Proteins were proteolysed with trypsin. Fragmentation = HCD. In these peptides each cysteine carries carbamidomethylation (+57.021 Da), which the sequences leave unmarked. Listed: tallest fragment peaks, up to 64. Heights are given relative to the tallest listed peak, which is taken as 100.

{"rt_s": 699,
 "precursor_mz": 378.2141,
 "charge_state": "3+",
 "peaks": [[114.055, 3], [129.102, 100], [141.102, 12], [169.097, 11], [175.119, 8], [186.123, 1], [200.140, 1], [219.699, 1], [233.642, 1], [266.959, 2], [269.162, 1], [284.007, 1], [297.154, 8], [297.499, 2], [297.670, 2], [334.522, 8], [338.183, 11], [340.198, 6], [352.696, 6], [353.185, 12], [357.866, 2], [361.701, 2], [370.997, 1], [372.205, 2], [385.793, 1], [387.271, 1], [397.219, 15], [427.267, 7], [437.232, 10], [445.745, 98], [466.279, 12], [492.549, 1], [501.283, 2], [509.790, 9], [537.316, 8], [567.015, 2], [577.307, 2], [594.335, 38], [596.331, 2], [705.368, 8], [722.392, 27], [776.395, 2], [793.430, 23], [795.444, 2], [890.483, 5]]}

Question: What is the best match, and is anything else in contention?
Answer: (+43.01)-AKPAQGAKYR
Probability: 0.90

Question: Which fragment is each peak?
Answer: 445.745 y8++ | 594.335 y5 | 722.392 y6 | 793.430 y7 | 397.219 y7++ | 353.185 y6-NH3++ | 141.102 internal PA-CO | 466.279 y3 | 169.097 internal PA | 338.183 y2 | 437.232 y8-NH3++ | 509.790 y9++ | 297.154 internal PAQ | 705.368 y6-NH3 | 175.119 y1 | 537.316 y4 | 340.198 b3 | 890.483 y8 | 297.670 y5++ | 577.307 y5-NH3 | 776.395 y7-NH3 | 361.701 y6++ | 372.205 p-H2O+++ | 297.499 y8+++ | 795.444 b8 | 501.283 y9-NH3++ | 233.642 y3++ | 269.162 y4++ | 200.140 internal AK